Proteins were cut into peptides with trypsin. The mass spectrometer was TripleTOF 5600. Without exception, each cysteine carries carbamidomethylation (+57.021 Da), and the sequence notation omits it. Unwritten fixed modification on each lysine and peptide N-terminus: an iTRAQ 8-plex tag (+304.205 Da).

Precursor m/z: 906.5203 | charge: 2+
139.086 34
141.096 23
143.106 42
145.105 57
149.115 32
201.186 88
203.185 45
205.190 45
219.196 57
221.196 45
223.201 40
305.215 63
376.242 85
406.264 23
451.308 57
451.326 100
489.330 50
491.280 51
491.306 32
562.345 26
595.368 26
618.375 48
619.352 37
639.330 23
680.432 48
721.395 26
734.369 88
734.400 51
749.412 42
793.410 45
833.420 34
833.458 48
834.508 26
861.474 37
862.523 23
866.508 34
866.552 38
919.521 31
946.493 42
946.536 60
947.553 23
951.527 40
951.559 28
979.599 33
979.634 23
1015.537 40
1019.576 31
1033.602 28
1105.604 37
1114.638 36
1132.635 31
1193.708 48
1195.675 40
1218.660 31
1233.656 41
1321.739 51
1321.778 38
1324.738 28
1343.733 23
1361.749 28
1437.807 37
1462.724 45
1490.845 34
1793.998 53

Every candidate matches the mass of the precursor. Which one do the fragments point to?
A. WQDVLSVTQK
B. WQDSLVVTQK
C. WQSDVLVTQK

A: WQDVLSVTQK. Count the b and y ions that match: 13 for A, 9 for B and 8 for C.

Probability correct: 99%
Peak identities: 451.326 is y1 +K, 680.432 is y3 +TQ, 866.508 is y5 +SV, 979.599 is y6 +L, 1193.708 is y8 +DV, 1321.778 is y9 +Q, 619.352 is b2 +WQ, 734.369 is b3 +D, 833.458 is b4 +V, 946.536 is b5 +L, 1132.635 is b7 +SV, 1233.656 is b8 +T, 1361.749 is b9 +Q, 562.345 is y2-NH3, 1015.537 is b6-H2O, 1114.638 is b7-H2O, 1343.733 is b9-H2O, 305.215 is intact tag